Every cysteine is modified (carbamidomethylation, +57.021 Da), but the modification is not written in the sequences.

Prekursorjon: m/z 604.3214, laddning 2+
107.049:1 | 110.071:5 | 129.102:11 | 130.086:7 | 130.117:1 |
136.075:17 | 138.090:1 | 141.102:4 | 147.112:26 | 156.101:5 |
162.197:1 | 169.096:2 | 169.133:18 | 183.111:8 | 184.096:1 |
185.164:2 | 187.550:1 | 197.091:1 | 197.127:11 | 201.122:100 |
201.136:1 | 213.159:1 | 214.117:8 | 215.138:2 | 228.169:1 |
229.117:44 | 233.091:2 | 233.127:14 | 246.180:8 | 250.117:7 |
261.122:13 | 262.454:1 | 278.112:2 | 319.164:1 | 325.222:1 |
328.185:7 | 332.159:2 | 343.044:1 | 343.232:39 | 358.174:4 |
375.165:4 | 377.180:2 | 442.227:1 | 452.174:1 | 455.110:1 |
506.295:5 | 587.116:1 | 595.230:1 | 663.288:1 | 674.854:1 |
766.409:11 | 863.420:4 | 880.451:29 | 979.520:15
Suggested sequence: DLVNYPYPVK
Assignment confidence: high, 99%
Formula: C58H86N12O16
Calculated monoisotopic mass: 1206.6285 Da
Error: -0.2 ppm
Explained intensity: 89%
Bonds covered: 7 of 9
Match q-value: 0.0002
Source protein: ATP synthase subunit b (Bma-asb-1, A0A0H5S422)
Observed mass: 1206.628 Da
Residues the ladder does not order: D1-L2, Y5-P6
What each peak is:
- y1, 147.112
- y2, 246.180
- y3, 343.232
- y4, 506.295
- y6, 766.409
- y7, 880.451
- y8, 979.520
- b2, 229.117
- b3, 328.185
- b4, 442.227
- y1-18, 129.102
- y1-17, 130.086
- y2-18, 228.169
- y3-18, 325.222
- y7-17, 863.420
- a2, 201.122
- int. PV-28, 169.133
- int. LV-28, 185.164
- int. PV, 197.127
- int. LV, 213.159
- int. VN, 214.117
- int. YP-28, 233.127
- int. NY-28, 250.117
- int. YP, 261.122
- int. NY, 278.112
- int. PYP, 358.174
- int. NYP, 375.165
- int. VNY, 377.180
- imm Y, 136.075

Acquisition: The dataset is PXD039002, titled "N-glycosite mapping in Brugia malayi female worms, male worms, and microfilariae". The sample was obtained from Brugia malayi. Sample conditions: material: whole worms; time: adult female; treatment: PNGase F deglycosylation in 18O water; extract: total tryptic peptides (no enrichment). The peptides result from digestion with trypsin. Instrument: Q Exactive (fragmentation by HCD).